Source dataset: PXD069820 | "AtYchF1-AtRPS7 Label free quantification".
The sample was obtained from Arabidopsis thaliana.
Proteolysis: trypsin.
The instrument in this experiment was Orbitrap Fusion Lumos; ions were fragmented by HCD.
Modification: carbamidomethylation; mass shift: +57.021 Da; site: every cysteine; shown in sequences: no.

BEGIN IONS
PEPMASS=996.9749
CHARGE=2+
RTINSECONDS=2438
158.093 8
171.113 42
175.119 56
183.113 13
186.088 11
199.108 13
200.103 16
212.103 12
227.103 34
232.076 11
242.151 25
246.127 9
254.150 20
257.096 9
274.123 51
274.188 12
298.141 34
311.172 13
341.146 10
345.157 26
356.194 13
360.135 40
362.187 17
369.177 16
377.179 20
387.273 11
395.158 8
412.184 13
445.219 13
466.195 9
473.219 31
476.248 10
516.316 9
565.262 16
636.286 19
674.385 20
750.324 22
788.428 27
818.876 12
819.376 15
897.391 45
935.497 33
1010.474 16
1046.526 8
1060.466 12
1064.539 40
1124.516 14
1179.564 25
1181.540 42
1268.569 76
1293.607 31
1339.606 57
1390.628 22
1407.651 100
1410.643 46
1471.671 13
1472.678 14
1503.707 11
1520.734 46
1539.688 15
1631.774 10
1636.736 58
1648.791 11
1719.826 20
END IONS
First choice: ICAQINNDEFNGTEIVR (secure, 99%)
Modified residues: only the fixed ones | Formula: C83H133N25O30S | Mass error: -0.9 ppm | Matched intensity: 47% | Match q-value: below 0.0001 | Precursor neutral mass: 1991.935 Da | Residues whose order the peaks leave open: I1-C2, G12-T13
Fragment assignments:
| m/z | ion |
|---|---|
| 158.093 | y1-NH3 |
| 175.119 | y1 |
| 200.103 | AQ internal |
| 232.076 | CA internal |
| 242.151 | QI internal |
| 246.127 | a2 |
| 274.123 | b2 |
| 274.188 | y2 |
| 345.157 | b3 |
| 356.194 | QIN internal |
| 360.135 | CAQ internal |
| 387.273 | y3 |
| 473.219 | b4 |
| 516.316 | y4 |
| 674.385 | y6 |
| 788.428 | y7 |
| 935.497 | y8 |
| 1046.526 | y9-H2O |
| 1064.539 | y9 |
| 1179.564 | y10 |
| 1293.607 | y11 |
| 1390.628 | y12-NH3 |
| 1407.651 | y12 |
| 1503.707 | y13-NH3 |
| 1520.734 | y13 |
| 1631.774 | y14-NH3 |
| 1648.791 | y14 |
| 1719.826 | y15 |